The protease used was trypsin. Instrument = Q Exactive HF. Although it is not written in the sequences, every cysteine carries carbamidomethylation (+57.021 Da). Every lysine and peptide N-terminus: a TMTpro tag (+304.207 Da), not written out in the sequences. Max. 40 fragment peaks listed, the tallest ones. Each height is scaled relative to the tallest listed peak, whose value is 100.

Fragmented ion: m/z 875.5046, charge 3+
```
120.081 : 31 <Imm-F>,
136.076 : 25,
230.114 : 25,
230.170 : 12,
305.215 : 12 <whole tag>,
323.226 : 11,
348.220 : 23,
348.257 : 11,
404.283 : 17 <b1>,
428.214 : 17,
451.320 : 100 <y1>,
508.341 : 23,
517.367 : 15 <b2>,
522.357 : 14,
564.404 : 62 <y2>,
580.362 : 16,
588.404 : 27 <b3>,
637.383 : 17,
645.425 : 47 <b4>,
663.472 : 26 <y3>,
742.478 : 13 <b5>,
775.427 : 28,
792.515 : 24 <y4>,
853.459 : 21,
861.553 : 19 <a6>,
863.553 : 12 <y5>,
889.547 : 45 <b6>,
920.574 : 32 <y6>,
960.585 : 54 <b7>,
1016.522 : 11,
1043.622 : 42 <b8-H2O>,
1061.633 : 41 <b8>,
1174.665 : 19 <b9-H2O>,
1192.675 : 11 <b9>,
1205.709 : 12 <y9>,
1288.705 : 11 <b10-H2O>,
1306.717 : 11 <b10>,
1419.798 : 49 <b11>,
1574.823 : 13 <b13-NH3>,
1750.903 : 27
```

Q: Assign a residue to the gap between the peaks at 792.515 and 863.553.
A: The step is 71.038; alanine (A) has residue mass 71.037 and matches it.

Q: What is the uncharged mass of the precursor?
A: 2623.492 Da. Working: subtract the proton mass 1.00728 from the m/z, then multiply by 3.

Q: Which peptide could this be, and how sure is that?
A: VLAGPFATMNLGDLGAEVIK
Confidence: 0.99
Other possibilities: none found